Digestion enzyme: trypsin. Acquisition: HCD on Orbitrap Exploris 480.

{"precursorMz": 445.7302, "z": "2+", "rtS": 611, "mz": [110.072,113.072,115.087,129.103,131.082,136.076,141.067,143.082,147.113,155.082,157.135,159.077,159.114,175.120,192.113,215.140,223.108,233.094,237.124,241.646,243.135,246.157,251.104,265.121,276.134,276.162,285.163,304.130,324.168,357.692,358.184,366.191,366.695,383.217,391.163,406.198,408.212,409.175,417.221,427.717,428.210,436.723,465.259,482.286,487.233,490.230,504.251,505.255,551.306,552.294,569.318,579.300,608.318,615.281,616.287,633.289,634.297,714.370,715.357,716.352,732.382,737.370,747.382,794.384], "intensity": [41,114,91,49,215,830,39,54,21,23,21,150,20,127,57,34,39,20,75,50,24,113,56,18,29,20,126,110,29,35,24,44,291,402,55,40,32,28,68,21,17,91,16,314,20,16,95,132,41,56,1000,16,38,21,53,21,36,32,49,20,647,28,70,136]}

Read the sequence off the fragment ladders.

Given a precursor m/z of 445.7302 and a charge of 2+, the neutral mass equals 889.446 Da.

Reading from the C-terminal end, the y series starts at water plus a proton (19.018):
y1 175.120: +156.102 = R
y2 246.157: +71.037 = A
y3 383.217: +137.060 = H
y4 482.286: +99.069 = V
y5 569.318: +87.032 = S
y6 732.382: +163.064 = Y
Subtract the last y ion from the whole peptide (MH+): 158.07 = a mass that would fit A + S, or G + T

Reading the b ions from the N-terminus, with a proton (1.007) as the start:
b2 159.077: +158.070 = a mass that would fit A + S, or G + T
b4 409.175: +250.098 = a mass that would fit S + Y

That gives <158.070>YSVHAR; these steps do not settle the rest.

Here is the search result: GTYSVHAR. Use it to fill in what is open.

Gap 158.070 -> GT (158.069)
Whole peptide: calculated 889.441 Da, measured 889.446.

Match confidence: very strong
Fragment annotation: 175.120 -> y1, 246.157 -> y2, 383.217 -> y3, 482.286 -> y4, 241.646 -> y4 2+, 569.318 -> y5, 285.163 -> y5 2+, 732.382 -> y6, 366.695 -> y6 2+, 417.221 -> y7 2+, 159.077 -> b2, 409.175 -> b4, 366.191 -> y3-NH3, 465.259 -> y4-NH3, 551.306 -> y5-H2O, 552.294 -> y5-NH3, 714.370 -> y6-H2O, 715.357 -> y6-NH3, 357.692 -> y6-H2O 2+, 358.184 -> y6-NH3 2+, 408.212 -> y7-H2O 2+, 141.067 -> b2-H2O, 304.130 -> b3-H2O, 391.163 -> b4-H2O, 490.230 -> b5-H2O, 131.082 -> a2, 436.723 -> precursor-H2O 2+, 223.108 -> int YS-CO, 233.094 -> int YS-H2O, 237.124 -> int TY-CO, 251.104 -> int YS, 265.121 -> int TY, 324.168 -> int SVH, 487.233 -> int YSVH, 110.072 -> immonium H, 136.076 -> immonium Y